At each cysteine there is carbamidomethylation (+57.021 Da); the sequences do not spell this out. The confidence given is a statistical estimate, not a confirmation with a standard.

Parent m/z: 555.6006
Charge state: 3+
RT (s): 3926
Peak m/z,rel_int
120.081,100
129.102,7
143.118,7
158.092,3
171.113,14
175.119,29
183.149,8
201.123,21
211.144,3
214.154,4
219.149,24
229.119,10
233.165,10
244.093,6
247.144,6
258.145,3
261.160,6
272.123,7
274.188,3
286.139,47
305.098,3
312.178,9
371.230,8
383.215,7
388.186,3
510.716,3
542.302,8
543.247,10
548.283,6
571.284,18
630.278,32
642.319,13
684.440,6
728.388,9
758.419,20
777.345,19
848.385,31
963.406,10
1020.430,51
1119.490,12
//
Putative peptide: LGDIFVGDAFSCAHR - very strong
Matched intensity: 80%
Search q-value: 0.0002
Precursor neutral mass: 1663.780 Da
Order taken from the database: L1-G2, I4-F5
Fragment assignments: 120.081 Imm-F, 143.118 a2, 158.092 y1-NH3, 171.113 b2, 175.119 y1, 201.123 internal DI-CO, 219.149 internal FV-CO, 229.119 internal DI, 233.165 internal IF-CO, 244.093 internal GDA, 247.144 internal FV, 258.145 a3, 261.160 internal IF, 272.123 y4++, 286.139 b3, 312.178 y2, 383.215 y3, 510.716 y9++, 543.247 y4, 630.278 y5, 777.345 y6, 848.385 y7, 963.406 y8, 1020.430 y9, 1119.490 y10

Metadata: The material is from Hyphomicrobium sp. MC8b. Recorded for this sample: strain: MC8b; material: cells; medium: mineral minimal medium; time: exponential phase; genome: PRJEB40967. Digestion of the proteins employed trypsin. The peptides were measured on Q Exactive HF.